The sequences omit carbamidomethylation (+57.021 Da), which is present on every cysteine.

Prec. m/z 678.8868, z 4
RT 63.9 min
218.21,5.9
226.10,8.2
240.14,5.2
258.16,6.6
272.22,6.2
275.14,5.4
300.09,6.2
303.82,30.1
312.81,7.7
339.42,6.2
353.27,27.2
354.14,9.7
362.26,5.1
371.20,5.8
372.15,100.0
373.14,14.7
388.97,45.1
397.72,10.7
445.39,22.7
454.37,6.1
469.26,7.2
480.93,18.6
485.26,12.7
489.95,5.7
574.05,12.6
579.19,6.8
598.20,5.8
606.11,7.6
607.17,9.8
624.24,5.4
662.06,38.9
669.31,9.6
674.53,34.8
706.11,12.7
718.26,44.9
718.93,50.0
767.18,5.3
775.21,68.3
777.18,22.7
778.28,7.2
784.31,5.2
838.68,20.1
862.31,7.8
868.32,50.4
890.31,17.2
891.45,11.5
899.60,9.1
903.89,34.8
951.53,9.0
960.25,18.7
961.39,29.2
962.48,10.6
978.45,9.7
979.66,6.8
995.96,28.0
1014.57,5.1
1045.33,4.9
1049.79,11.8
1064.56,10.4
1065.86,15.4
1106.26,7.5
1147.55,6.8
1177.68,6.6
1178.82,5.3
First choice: QADTAHVALAWLLTRPAIDAIIPGAK
ID confidence: 0.99
PTMs: none; Explained intensity: 67%; Taxon: Bacillus subtilis
Fragment ions:
- 218.21: y2
- 275.14: y3
- 372.15: y4
- 485.26: y5
- 598.20: y6
- 669.31: y7
- 784.31: y8
- 662.06: y13(2+)
- 718.93: y14(2+)
- 775.21: y15(2+)
- 868.32: y16(2+)
- 579.19: y16(3+)
- 903.89: y17(2+)
- 960.25: y18(2+)
- 995.96: y19(2+)
- 1045.33: y20(2+)
- 838.68: y24(3+)
- 862.31: y25(3+)
- 624.24: b6
- 312.81: b6(2+)
- 362.26: b7(2+)
- 397.72: b8(2+)
- 454.37: b9(2+)
- 978.45: b10
- 489.95: b10(2+)
- 258.16: y3-17
- 469.26: b5-18
- 607.17: b6-17
- 777.18: b8-17
- 890.31: b9-17
- 961.39: b10-17
- 1147.55: b11-17
- 899.60: b17-18(2+)
- 674.53: prec-18(4+)
- 373.14: y4+i
- 778.28: b8-17+i
- 891.45: b9-17+i
- 962.48: b10-17+i

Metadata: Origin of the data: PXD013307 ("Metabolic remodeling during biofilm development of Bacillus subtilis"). Biological source: Bacillus subtilis subsp. subtilis NCIB 3610 = ATCC 6051 = DSM 10. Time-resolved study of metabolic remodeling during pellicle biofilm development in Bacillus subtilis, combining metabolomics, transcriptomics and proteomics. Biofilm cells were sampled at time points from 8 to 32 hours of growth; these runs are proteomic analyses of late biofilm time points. Sample details: strain: NCIB 3610; material: pellicle biofilm cells; time: 28 h. For digestion, trypsin was used. The fragments were produced by HCD. Fragments were measured at unit resolution, so match them within 0.5 m/z.